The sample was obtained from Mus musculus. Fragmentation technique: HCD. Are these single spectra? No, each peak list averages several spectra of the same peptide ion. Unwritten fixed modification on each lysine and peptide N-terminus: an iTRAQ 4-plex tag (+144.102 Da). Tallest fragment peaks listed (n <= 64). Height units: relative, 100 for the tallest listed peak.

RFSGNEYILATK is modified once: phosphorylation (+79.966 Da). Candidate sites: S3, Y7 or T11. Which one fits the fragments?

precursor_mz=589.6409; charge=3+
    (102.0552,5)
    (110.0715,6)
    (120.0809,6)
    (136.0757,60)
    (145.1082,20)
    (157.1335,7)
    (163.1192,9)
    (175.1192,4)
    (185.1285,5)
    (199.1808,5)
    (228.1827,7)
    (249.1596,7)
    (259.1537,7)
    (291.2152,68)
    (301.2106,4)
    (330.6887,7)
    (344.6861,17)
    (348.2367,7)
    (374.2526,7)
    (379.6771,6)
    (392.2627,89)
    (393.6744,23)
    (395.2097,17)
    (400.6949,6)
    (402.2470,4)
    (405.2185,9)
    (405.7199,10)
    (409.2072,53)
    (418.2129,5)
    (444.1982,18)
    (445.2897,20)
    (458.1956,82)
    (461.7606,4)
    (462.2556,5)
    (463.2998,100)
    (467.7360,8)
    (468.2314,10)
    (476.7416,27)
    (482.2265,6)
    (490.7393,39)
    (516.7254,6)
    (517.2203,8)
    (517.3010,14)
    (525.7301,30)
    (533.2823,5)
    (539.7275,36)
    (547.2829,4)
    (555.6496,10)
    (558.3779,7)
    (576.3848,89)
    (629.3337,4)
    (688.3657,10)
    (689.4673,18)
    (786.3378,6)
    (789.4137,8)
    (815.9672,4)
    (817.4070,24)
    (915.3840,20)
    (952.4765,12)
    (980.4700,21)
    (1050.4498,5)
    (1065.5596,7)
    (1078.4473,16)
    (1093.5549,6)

S3, not Y7, is consistent with b5²⁺ at 393.6744, b6²⁺ at 458.1956 and b6 at 915.3840. With the modification on S3 there is a fit to y2 at 392.2627, y3 at 463.2998 and y4 at 576.3848; with it on T11 there is not. Modified at S3: RFS(+79.97)GNEYILATK.

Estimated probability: 0.99
Assignments:
102.0552: immonium E
120.0809: immonium F
136.0757: immonium Y
145.1082: cleaved tag
157.1335: internal LA-CO
185.1285: internal LA
259.1537: b3-H3PO4²⁺
291.2152: y1
301.2106: b1
344.6861: b5-H3PO4²⁺
374.2526: y2-H2O
392.2627: y2
393.6744: b5²⁺
409.2072: b6-H3PO4²⁺
445.2897: y3-H2O
458.1956: b6²⁺
463.2998: y3
490.7393: b7-H3PO4²⁺
517.3010: b3-H3PO4
539.7275: b7²⁺
547.2829: b8-H3PO4²⁺
558.3779: y4-H2O
576.3848: y4
688.3657: b5-H3PO4
689.4673: y5
786.3378: b5
817.4070: b6-H3PO4
915.3840: b6
980.4700: b7-H3PO4
1050.4498: a7
1078.4473: b7
1093.5549: b8-H3PO4